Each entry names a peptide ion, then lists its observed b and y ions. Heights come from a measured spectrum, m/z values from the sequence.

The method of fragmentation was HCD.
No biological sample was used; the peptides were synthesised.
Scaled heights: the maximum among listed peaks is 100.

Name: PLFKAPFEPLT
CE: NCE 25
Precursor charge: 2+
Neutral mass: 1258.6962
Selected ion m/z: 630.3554
120.07 -> 14.00 y1
211.14 -> 54.00 b2
330.20 -> 77.98 y3
358.21 -> 7.00 b3
401.24 -> 5.00 b7++
465.76 -> 12.00 b8++
486.31 -> 13.00 b4
514.28 -> 100.00 b9++
557.34 -> 28.00 b5
570.83 -> 66.02 b10++
703.37 -> 10.00 y6
774.40 -> 9.00 y7
801.47 -> 8.00 b7
902.50 -> 5.00 y8
930.51 -> 83.01 b8
1049.57 -> 28.00 y9
1162.65 -> 7.00 y10
//

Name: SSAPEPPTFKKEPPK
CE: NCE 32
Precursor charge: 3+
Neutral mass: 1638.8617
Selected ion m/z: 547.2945
147.11 -> 1.00 y1
175.07 -> 7.00 b2
244.17 -> 3.00 y2
246.11 -> 1.00 b3
341.22 -> 14.00 y3
536.31 -> 7.00 y9++
584.84 -> 100.00 y10++
598.36 -> 2.00 y5
649.36 -> 3.00 y11++
697.89 -> 16.00 y12++
733.41 -> 6.00 y13++
1071.62 -> 3.00 y9
1168.67 -> 4.00 y10
//

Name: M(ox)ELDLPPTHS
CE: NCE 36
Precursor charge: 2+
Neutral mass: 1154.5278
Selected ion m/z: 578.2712
243.11 -> 18.99 y2
277.09 -> 23.00 b2
326.18 -> 10.00 y6++
344.16 -> 5.00 y3
390.17 -> 15.00 b3
441.21 -> 22.00 y4
505.20 -> 14.00 b4
538.26 -> 100.00 y5
618.28 -> 2.00 b5
651.35 -> 12.00 y6
766.37 -> 7.00 y7
879.46 -> 5.00 y8
1008.50 -> 1.00 y9
//

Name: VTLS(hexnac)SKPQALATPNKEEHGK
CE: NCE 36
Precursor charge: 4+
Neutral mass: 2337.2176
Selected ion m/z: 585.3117
147.11 -> 9.00 y1
201.12 -> 66.99 b2
204.13 -> 32.01 y2
341.19 -> 32.01 y3
469.74 -> 39.99 y8++
470.24 -> 28.00 y4
520.26 -> 14.00 y9++
599.28 -> 15.00 y5
647.84 -> 3.00 y12++
711.87 -> 4.00 y13++
727.37 -> 13.00 y6
760.40 -> 81.01 y14++
824.44 -> 17.00 y15++
841.42 -> 13.00 y7
867.96 -> 23.00 y16++
938.47 -> 100.00 y8
1039.52 -> 34.01 y9
1110.55 -> 35.01 y10
1223.64 -> 10.00 y11
1294.68 -> 10.00 y12
1519.79 -> 26.00 y14
//

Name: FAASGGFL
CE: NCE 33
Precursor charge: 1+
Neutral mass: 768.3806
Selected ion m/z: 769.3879
219.11 -> 100.00 b2
279.17 -> 48.00 y2
290.15 -> 47.00 b3
377.18 -> 16.00 b4
480.25 -> 14.00 y5
491.22 -> 37.99 b6
551.28 -> 16.00 y6
638.29 -> 17.00 b7
//

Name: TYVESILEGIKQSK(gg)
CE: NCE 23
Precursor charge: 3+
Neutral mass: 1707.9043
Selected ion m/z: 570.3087
261.16 -> 3.00 y1
265.12 -> 31.01 b2
348.19 -> 2.00 y2
364.19 -> 5.00 b3
387.73 -> 2.00 y6++
452.25 -> 1.00 y7++
476.25 -> 1.00 y3
493.23 -> 2.00 b4
508.79 -> 2.00 y8++
565.33 -> 2.00 y9++
604.34 -> 5.00 y4
608.85 -> 9.00 y10++
673.37 -> 27.00 y11++
693.35 -> 1.00 b6
717.43 -> 1.00 y5
722.90 -> 100.00 y12++
774.45 -> 7.00 y6
804.44 -> 5.00 y13++
806.43 -> 1.00 b7
903.49 -> 4.00 y7
1016.57 -> 3.00 y8
//

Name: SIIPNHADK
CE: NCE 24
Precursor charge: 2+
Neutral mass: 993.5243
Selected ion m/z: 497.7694
147.11 -> 2.00 y1
201.12 -> 50.98 b2
314.21 -> 14.00 b3
341.17 -> 11.00 y6++
397.71 -> 34.01 y7++
470.24 -> 2.00 y4
584.28 -> 2.00 y5
681.33 -> 100.00 y6
794.42 -> 27.00 y7
848.43 -> 1.00 b8
//

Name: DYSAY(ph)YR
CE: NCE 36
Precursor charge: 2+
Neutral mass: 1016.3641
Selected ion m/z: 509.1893
175.12 -> 17.00 y1
279.10 -> 8.00 b2
338.18 -> 10.00 y2
366.13 -> 2.00 b3
581.21 -> 26.00 y3
652.25 -> 34.01 y4
739.28 -> 100.00 y5
//

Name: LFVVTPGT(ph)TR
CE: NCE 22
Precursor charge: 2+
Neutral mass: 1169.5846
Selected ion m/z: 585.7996
175.12 -> 3.00 y1
261.16 -> 83.98 b2
356.65 -> 6.00 y6++
360.23 -> 60.99 b3
406.19 -> 2.00 y7++
455.72 -> 20.00 y8++
459.30 -> 25.00 b4
514.20 -> 11.00 y4
529.26 -> 6.00 y9++
560.34 -> 25.00 b5
611.25 -> 100.00 y5
657.40 -> 1.00 b6
712.30 -> 74.02 y6
811.37 -> 77.98 y7
910.44 -> 75.98 y8
1057.51 -> 3.00 y9
//

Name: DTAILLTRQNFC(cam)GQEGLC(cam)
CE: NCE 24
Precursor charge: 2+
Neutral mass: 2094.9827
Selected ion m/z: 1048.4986
179.05 -> 100.00 y1
288.12 -> 31.01 b3
292.13 -> 35.01 y2
349.15 -> 41.99 y3
401.20 -> 54.98 b4
478.20 -> 45.00 y4
514.29 -> 46.00 b5
606.26 -> 10.00 y5
627.37 -> 24.00 b6
663.28 -> 35.01 y6
728.42 -> 10.00 b7
745.87 -> 3.00 b13++
791.86 -> 3.00 y13++
809.90 -> 18.01 b14++
823.31 -> 52.98 y7
848.40 -> 11.00 y14++
874.43 -> 48.00 b15++
884.52 -> 48.00 b8
902.94 -> 66.02 b16++
959.48 -> 30.00 b17++
970.38 -> 28.00 y8
1012.58 -> 37.99 b9
1084.42 -> 15.00 y9
1126.62 -> 52.98 b10
1212.48 -> 13.00 y10
1273.69 -> 79.00 b11
1368.58 -> 26.00 y11
1433.72 -> 58.98 b12
1469.63 -> 37.99 y12
1490.74 -> 16.00 b13
1582.71 -> 22.00 y13
1618.80 -> 45.00 b14
1695.79 -> 15.00 y14
1747.84 -> 36.01 b15
1804.86 -> 12.00 b16
1917.95 -> 9.00 b17
//

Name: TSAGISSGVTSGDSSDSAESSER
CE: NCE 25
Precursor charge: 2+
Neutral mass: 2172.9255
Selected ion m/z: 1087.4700
175.12 -> 6.00 y1
304.16 -> 2.00 y2
317.15 -> 29.00 b4
391.19 -> 10.00 y3
430.23 -> 27.00 b5
478.23 -> 25.00 y4
517.26 -> 10.00 b6
604.29 -> 5.00 b7
607.27 -> 10.00 y5
661.32 -> 9.00 b8
678.31 -> 8.00 y6
760.38 -> 25.00 b9
765.34 -> 18.01 y7
829.34 -> 2.00 y17++
861.43 -> 10.00 b10
872.86 -> 11.00 y18++
880.36 -> 12.00 y8
929.40 -> 6.00 y19++
948.46 -> 4.00 b11
957.91 -> 16.00 y20++
967.40 -> 11.00 y9
993.43 -> 18.99 y21++
1036.95 -> 3.00 y22++
1054.43 -> 28.00 y10
1120.51 -> 6.00 b13
1169.46 -> 12.00 y11
1207.54 -> 3.00 b14
1226.48 -> 39.99 y12
1313.51 -> 47.00 y13
1409.60 -> 3.00 b16
1414.56 -> 100.00 y14
1513.62 -> 15.00 y15
1567.67 -> 2.00 b18
1570.65 -> 35.01 y16
1657.68 -> 29.00 y17
1696.71 -> 5.00 b19
1744.71 -> 54.00 y18
//